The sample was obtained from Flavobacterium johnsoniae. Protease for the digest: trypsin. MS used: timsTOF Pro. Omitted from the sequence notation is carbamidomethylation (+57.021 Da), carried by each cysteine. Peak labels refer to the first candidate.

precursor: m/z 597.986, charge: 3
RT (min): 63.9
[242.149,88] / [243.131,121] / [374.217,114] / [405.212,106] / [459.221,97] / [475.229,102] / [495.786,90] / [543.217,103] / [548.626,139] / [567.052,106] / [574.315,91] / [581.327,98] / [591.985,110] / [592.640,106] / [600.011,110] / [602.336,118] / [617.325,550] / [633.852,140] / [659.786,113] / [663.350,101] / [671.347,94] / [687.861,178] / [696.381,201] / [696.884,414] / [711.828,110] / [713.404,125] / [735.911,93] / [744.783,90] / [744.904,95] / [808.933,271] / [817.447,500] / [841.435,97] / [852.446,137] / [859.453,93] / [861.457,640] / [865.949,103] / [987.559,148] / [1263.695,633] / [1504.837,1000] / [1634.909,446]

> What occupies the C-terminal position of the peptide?
That is lysine (K).

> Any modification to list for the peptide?
Nope.

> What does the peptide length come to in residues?
Its length is 15 residues.

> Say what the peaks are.
617.325 (y(5)); 859.453 (y(7)); 1263.695 (y(10)); 696.381 (y(11)^2+); 1504.837 (y(12)); 817.447 (y(13)^2+); 841.435 (y(7)-18); 687.861 (y(11)-17^2+); 808.933 (y(13)-17^2+); 852.446 (y(14)-17^2+); 591.985 (prec-18^3+); 242.149 (int(LQ)); 405.212 (int(LQY))

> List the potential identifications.
ASELQYLKEINDLQK
Match probability: 0.99
Not ruled out: n/a

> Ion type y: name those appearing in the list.
y5, y7, y10, y11, y12 and y13.

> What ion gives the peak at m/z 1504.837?
Peak at m/z 1504.837, assigned y(12): the last 12 residues (LQYLKEINDLQK), charge 1+.

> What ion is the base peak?
The signal at m/z 1504.837 corresponds to y(12), namely the last 12 residues (LQYLKEINDLQK), charge 1+.

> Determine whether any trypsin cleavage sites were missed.
Missed cleavages: 1; C-terminal to K8.